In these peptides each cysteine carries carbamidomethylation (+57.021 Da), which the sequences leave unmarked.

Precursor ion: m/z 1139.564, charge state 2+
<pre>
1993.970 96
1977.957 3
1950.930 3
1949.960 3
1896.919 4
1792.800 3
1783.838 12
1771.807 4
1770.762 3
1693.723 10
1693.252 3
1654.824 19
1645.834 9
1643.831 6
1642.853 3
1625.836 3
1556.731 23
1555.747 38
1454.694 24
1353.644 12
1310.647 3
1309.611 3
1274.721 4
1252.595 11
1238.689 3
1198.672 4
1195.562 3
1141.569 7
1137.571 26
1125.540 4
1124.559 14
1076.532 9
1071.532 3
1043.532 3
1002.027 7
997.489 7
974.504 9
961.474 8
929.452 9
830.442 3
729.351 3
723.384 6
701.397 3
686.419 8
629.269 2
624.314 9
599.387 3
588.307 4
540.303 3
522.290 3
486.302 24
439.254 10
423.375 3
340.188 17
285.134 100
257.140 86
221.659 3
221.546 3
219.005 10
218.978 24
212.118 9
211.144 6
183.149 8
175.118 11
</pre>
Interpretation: HFPLEVTTTDYCQSLPTIR (confidence 99%)
Modifications: only the fixed ones
Elemental formula: C101H156N26O32S
Explained intensity: 71%
Bond coverage: 14 of 18
Protein: LD06441p (mRpS35, Q9VZX6)
Taxon: Drosophila melanogaster
Interpreted peaks: 175.118 = y1; 183.149 = internal PL-CO; 211.144 = internal PL; 257.140 = a2; 285.134 = b2; 340.188 = internal PLE; 439.254 = internal PLEV; 486.302 = y4; 540.303 = internal PLEVT; 599.387 = y5; 624.314 = b5; 686.419 = y6; 723.384 = b6; 974.504 = y8; 997.489 = y17²⁺; 1137.571 = y9; 1252.595 = y10; 1353.644 = y11; 1454.694 = y12; 1555.747 = y13; 1654.824 = y14; 1783.838 = y15; 1792.800 = b15; 1896.919 = y16; 1993.970 = y17

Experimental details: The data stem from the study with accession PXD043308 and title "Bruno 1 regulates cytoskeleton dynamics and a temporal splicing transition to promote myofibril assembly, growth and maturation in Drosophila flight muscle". Sample species: Drosophila melanogaster. Conditions of this sample: material: flight muscle. The proteins were cleaved with trypsin. Instrument: Q Exactive HF (fragmentation by HCD).